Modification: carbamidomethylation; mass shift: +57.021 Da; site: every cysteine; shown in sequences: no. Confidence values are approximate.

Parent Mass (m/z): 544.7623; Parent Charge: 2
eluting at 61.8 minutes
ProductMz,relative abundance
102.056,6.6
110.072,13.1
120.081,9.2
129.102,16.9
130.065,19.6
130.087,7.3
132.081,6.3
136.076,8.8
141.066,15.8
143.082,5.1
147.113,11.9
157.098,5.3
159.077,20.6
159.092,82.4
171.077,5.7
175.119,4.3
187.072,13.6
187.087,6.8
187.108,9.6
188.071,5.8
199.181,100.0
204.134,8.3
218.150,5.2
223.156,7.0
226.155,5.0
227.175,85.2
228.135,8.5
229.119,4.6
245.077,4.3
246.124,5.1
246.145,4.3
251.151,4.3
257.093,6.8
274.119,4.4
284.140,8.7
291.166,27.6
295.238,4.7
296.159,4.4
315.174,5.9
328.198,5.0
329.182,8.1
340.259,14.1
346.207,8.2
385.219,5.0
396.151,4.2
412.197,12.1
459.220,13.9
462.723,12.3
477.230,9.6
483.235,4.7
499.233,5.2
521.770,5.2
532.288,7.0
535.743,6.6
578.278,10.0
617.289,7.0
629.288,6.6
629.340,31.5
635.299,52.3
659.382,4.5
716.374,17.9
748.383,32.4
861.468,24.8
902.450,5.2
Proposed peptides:
#1 GEWSPWQAK, confident, 99%
Modifications: none
Calculated monoisotopic mass: 1087.5087 Da
Bonds covered: 7 of 8
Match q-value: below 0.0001
Protein: Cytoplasmic dynein 1 heavy chain 1 (DYNC1H1, Q14204)
Neutral mass: 1087.510 Da
Order not fixed by the main ion series: G1-E2
What each peak is: 102.06 E immonium; 129.10 y1-18; 130.09 y1-17; 147.11 y1; 159.08 a2; 159.09 W immonium; 187.07 b2; 218.15 y2; 315.17 y5^2; 328.20 y3-18; 329.18 y3-17; 346.21 y3; 412.20 PWQ internal; 483.24 PWQA internal; 499.23 SPWQ internal; 532.29 y4; 629.34 y5; 716.37 y6; 902.45 y7

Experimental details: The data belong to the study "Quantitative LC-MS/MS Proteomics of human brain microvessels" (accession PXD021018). The sample analysed here came from Homo sapiens. Label-free quantitative proteomics of microvessels isolated from human brain samples to measure drug-metabolizing enzymes, transporters and other proteins for use in physiologically based pharmacokinetic models. The samples are individual donor brains. Sample details: material: brain microvessels; extract: tryptic peptides (FASP). Digestion of the proteins employed trypsin. Instrument: Q Exactive HF, HCD.